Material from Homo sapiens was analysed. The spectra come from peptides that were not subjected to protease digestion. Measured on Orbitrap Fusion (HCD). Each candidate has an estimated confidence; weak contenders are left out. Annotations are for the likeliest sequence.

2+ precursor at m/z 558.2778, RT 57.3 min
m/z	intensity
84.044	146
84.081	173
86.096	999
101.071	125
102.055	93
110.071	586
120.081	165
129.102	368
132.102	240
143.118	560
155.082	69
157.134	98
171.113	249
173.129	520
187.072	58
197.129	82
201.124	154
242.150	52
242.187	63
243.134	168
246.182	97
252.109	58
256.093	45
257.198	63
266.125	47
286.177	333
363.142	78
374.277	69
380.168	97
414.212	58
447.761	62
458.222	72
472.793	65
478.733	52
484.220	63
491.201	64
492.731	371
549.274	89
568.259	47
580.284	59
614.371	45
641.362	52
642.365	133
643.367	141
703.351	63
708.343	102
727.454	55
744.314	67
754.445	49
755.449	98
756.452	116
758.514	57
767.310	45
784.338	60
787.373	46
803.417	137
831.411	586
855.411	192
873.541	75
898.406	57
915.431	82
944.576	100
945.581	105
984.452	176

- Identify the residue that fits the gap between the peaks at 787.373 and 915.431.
  The distance between the peaks is 128.058, which fits the residue mass of glutamine (Q), 128.059.

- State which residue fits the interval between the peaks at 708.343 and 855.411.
  Peak-to-peak difference 147.068; matches phenylalanine (F), residue mass 147.068.

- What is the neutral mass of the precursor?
  1114.541 Da [(m/z − 1.00728) × 2].

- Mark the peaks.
  imm(E-18) 84.044; imm(L/I) 86.096; imm(Q) 101.071; imm(E) 102.055; imm(H) 110.071; imm(F) 120.081; y1 132.102; a2 173.129; b2 201.124; y2-18 243.134; internal NH 252.109; internal HQ 266.125; internal QNH 380.168; y7^2 458.222; b8-17^2 484.220; b8^2 492.731; precursor-18^2 549.274; b5 580.284; b6 708.343; y6 787.373; b7 855.411; y7-17 898.406; y7 915.431; b8 984.452

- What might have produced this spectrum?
  1. SLQNHQFEL (confidence 0.99)
Another precursor seems to contribute: GLADASLLKKV/2 at m/z 557.85, with b2 171.113; b3 242.150; y2 246.182; y3 374.277; y7 758.514; y8 873.541; y9 944.576